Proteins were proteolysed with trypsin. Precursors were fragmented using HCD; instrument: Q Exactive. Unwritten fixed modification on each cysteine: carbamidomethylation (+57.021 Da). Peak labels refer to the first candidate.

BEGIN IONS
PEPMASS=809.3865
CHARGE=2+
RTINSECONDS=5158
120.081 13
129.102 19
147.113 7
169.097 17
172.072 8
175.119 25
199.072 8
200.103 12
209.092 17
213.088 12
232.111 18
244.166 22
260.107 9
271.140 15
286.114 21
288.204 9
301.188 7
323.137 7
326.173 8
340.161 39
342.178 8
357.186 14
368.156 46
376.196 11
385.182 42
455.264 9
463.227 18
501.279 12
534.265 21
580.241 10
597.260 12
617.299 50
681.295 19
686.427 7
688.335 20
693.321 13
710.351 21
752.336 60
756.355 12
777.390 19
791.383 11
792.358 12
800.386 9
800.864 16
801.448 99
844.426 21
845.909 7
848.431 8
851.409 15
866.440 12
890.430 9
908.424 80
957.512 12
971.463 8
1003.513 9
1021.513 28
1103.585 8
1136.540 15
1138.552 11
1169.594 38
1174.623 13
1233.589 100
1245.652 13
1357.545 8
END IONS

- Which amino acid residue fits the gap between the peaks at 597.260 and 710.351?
  With a residue mass of 113.084, leucine or isoleucine (L/I) matches the gap of 113.091.

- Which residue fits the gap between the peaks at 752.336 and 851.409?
  gap=99.073; residue=valine (V); residue mass=99.068

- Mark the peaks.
  y(1) +R	175.12
y(3) +SN	376.20
y(4) +S	463.23
y(5) +A	534.27
y(6) +M(ox)	681.30
y(7) +A	752.34
y(8) +V	851.41
y(9) +G	908.42
y(10) +L	1021.51
y(11) +D	1136.54
y(12) +P	1233.59
y(12)++	617.30
b(4)	271.14
b(5) +N	385.18
b(7) +PD	597.26
b(8) +L	710.35
b(10) +GV	866.44
y(7)-CH4SO	688.34
y(9)-CH4SO	844.43
y(10)-CH4SO	957.51
y(10)-H2O	1003.51
y(12)-CH4SO	1169.59
b(5)-NH3	368.16
b(7)-NH3	580.24
b(8)-NH3	693.32
b(10)-H2O	848.43
a(2)	129.10
a(5)	357.19
precursor-CH4SO++	777.39
precursor-H2O++	800.39
precursor-NH3++	800.86
internal GN	172.07
internal PD	213.09
internal GGGN	286.11
internal PDL	326.17

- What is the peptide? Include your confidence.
  VGGGNPDLGVAM(ox)ASSNR
Assignment confidence: 99%

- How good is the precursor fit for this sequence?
  Since the calculated m/z is 809.3861, the error works out to +0.5 ppm.

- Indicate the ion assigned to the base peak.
  The ion y(12) gives the peak at m/z 1233.589; it corresponds to the last 12 residues (PDLGVAMASSNR), charge 1+.